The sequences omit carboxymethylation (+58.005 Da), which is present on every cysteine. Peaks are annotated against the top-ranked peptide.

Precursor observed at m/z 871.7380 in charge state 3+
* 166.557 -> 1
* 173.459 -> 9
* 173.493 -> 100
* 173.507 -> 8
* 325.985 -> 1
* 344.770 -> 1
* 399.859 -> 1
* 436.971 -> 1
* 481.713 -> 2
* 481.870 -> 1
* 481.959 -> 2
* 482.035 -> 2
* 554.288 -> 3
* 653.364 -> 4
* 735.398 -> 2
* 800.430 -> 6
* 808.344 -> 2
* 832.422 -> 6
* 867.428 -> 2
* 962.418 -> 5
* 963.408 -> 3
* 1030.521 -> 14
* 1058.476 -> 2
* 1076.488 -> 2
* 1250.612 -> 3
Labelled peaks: 832.422 = y7, 1030.521 = y9, 1250.612 = y11, 554.288 = b7, 653.364 = b8, 800.430 = b9
Plausible peptides:
1) VPAGSAAVFPCM[Oxidation]ASGYPTPDISWSK, probability 90%
Matched intensity: 20%
Cleavages seen: 6 of 24
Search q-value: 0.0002
Neutral mass: 2612.192 Da
Residues the ladder does not order: V1-A7, P10-S14, G15-Y16, P17-T18, P19-K25

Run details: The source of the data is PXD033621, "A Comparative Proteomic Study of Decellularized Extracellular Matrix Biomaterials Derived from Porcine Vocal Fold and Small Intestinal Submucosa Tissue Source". Sample: Sus scrofa. Sample details: material: vocal fold; treatment: decellularized. Proteins were cut into peptides with trypsin. The peptides were measured on Orbitrap Fusion.